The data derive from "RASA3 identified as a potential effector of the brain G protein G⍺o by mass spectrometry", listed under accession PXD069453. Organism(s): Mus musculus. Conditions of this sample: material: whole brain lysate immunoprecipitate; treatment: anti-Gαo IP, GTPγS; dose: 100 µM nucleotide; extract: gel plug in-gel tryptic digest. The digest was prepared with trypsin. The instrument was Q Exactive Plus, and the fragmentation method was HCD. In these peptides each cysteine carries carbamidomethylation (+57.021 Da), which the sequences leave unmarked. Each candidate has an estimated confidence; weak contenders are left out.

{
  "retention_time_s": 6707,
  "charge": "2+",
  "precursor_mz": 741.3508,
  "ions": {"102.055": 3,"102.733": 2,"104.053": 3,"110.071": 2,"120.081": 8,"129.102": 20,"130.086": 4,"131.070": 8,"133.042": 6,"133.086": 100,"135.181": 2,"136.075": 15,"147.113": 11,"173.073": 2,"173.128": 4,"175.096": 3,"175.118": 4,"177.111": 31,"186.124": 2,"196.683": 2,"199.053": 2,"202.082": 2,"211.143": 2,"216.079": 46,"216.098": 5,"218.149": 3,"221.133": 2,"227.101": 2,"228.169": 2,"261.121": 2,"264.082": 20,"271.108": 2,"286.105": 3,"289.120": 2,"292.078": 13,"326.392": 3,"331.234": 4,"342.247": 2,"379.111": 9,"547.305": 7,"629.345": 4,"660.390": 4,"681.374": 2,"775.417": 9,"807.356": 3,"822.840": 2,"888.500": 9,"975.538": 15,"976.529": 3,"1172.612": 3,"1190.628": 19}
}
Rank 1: CMSQSLDLSELAK
Conf.: 99%
Not ruled out: none close
Mods: only the fixed ones
Chemical formula: C60H104N16O23S2
Share of listed intensity explained: 37%
Backbone bonds with an ion: 10 of 12
From protein: ARF GTPase-activating protein GIT1 (Git1, Q68FF6)
Residues whose order the peaks leave open: C1-M2, S9-E10
Interpreted peaks: 147.11: y1 | 218.15: y2 | 331.23: y3 | 547.31: y5 | 660.39: y6 | 775.42: y7 | 888.50: y8 | 975.54: y9 | 1190.63: y11 | 292.08: b2 | 379.11: b3 | 129.10: y1-18 | 130.09: y1-17 | 1172.61: y11-18 | 133.04: a1 | 264.08: a2 | 102.06: imm(E) | 104.05: imm(M)